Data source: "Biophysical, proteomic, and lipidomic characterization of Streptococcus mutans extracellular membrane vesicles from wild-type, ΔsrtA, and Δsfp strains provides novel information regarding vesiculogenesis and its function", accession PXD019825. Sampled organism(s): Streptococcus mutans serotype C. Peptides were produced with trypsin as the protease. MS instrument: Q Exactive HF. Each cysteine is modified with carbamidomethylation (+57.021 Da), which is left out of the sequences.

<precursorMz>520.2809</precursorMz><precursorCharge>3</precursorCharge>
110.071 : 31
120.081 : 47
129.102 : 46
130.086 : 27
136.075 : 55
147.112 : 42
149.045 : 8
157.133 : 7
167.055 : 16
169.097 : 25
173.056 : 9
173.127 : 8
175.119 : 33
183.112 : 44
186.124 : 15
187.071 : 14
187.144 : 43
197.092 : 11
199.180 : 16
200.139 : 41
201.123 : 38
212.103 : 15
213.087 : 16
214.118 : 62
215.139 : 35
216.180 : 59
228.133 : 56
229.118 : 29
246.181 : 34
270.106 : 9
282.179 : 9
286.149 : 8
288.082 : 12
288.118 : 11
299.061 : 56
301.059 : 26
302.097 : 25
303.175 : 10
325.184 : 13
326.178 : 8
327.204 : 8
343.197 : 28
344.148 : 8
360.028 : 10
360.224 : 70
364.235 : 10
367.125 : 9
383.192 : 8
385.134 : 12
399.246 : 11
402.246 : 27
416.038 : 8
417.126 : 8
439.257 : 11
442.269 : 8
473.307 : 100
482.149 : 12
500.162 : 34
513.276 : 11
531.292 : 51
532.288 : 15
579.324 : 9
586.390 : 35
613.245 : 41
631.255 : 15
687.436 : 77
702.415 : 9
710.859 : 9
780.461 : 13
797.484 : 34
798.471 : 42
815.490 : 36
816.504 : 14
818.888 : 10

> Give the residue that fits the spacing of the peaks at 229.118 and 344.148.
Taking the difference yields 115.030, in agreement with aspartate (D), residue mass 115.027.

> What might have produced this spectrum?
* LDDGETIQTIINVK (0.99)

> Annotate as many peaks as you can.
y1-H2O 129.10
y1-NH3 130.09
y1 147.11
a2 201.12
b2 229.12
y2 246.18
int. GET-H2O 270.11
int. DDG 288.08
int. GET 288.12
int. DGE 302.10
int. INV 327.20
y3-NH3 343.20
b3 344.15
y3 360.22
y7-H2O²⁺ 399.25
int. DDGE 417.13
y4 473.31
y5 586.39
b6-H2O 613.25
b6 631.26
y6 687.44
y7-H2O 797.48
y7-NH3 798.47
y7 815.49

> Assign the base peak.
At m/z 473.307: y4, corresponding to the last 4 residues (INVK), charge 1+.